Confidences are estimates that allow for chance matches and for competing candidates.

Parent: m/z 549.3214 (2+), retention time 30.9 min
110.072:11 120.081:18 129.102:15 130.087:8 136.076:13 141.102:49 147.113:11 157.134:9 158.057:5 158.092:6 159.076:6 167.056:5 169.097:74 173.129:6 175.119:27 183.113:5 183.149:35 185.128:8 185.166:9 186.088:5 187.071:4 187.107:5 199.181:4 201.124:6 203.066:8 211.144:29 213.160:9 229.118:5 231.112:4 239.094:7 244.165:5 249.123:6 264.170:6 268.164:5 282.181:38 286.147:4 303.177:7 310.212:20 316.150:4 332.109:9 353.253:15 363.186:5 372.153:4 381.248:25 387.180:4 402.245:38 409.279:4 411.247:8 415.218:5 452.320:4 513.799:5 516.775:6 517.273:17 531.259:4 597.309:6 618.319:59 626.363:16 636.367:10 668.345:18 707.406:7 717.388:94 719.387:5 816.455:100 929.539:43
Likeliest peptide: APIVVTDVAGR
How sure: very strong
Mods: none
Calculated mass: 1096.6241 Da
Bond coverage: 9 of 10
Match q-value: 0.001
Cleavage: one end was not made by the enzyme
Stretches of unproven order: A9-G10
Matched peaks:
110.072 11 unknown
120.081 18 unknown
129.102 15 unknown
130.087 8 unknown
136.076 13 unknown
141.102 49 a2
147.113 11 unknown
157.134 9 unknown
158.057 5 unknown
158.092 6 y1-NH3
159.076 6 unknown
167.056 5 unknown
169.097 74 b2
173.129 6 int VT-CO
175.119 27 y1
183.113 5 int VT-H2O
183.149 35 int PI-CO
185.128 8 unknown
185.166 9 int IV-CO
186.088 5 unknown
187.071 4 unknown
187.107 5 unknown
199.181 4 unknown
201.124 6 int VT
203.066 8 unknown
211.144 29 int PI
213.160 9 int IV
229.118 5 unknown
231.112 4 unknown
239.094 7 unknown
244.165 5 unknown
249.123 6 unknown
264.170 6 b3-H2O
268.164 5 unknown
282.181 38 b3
286.147 4 y3-NH3
303.177 7 y3
310.212 20 int PIV
316.150 4 int VTD
332.109 9 unknown
353.253 15 a4
363.186 5 unknown
372.153 4 unknown
381.248 25 b4
387.180 4 unknown
402.245 38 y4
409.279 4 int PIVV
411.247 8 unknown
415.218 5 int VVTD
452.320 4 unknown
513.799 5 y10++
516.775 6 unknown
517.273 17 y5
531.259 4 unknown
597.309 6 unknown
618.319 59 y6
626.363 16 unknown
636.367 10 unknown
668.345 18 unknown
707.406 7 unknown
717.388 94 y7
719.387 5 unknown
816.455 100 y8
929.539 43 y9

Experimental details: For digestion, trypsin was used. How were the spectra acquired? On Q Exactive, using HCD.